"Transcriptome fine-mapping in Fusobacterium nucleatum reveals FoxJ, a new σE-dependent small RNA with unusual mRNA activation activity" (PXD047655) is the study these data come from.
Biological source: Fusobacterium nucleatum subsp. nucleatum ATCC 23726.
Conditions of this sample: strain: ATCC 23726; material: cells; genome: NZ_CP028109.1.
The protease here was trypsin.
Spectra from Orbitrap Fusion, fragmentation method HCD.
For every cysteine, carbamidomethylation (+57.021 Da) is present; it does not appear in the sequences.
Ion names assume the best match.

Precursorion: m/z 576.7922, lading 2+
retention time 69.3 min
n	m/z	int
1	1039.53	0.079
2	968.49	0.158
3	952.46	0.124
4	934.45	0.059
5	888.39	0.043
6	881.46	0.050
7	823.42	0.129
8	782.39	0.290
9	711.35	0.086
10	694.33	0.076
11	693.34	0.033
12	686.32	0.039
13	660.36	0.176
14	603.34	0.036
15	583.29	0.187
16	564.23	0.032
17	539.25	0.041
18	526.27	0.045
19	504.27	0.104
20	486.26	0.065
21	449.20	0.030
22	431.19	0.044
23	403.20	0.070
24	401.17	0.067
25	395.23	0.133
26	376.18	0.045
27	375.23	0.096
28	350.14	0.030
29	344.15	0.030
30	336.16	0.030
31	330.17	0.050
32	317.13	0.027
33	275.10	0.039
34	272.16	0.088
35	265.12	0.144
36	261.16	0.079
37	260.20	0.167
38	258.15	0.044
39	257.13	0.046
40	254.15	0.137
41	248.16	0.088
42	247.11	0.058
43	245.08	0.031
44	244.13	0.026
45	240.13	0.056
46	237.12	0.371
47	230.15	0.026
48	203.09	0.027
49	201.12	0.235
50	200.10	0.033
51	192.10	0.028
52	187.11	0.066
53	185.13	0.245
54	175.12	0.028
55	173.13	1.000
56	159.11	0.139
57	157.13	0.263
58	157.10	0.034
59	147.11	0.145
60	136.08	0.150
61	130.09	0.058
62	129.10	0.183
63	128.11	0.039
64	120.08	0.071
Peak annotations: 147.11 -> y1, 260.20 -> y2, 375.23 -> y3, 504.27 -> y4, 603.34 -> y5, 660.36 -> y6, 823.42 -> y7, 952.46 -> y8, 201.12 -> b2, 330.17 -> b3, 129.10 -> y1-18, 130.09 -> y1-17, 486.26 -> y4-18, 934.45 -> y8-18, 173.13 -> a2, 344.15 -> int VED, 350.14 -> int EYG, 401.17 -> int GVED, 449.20 -> int EYGV, 136.08 -> immonium Y
ID: SIEYGVEDLK, probability 0.99
PTMs: none
Matched intensity: 44%
Bond coverage: 8 of 9
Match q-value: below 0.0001
From protein: von Willebrand factor type A domain protein (HMPREF0397_0220, D5RAI5)
Species: Fusobacterium nucleatum
Observed mass: 1151.570 Da
Order taken from the database: S1-I2
Another precursor seems to contribute: IASVAQGMFTK (2+), giving 185.13 -> b2, 248.16 -> y2, 272.16 -> b3, 395.23 -> y3, 526.27 -> y4, 583.29 -> y5, 711.35 -> y6, 782.39 -> y7, 881.46 -> y8, 968.49 -> y9, 1039.53 -> y10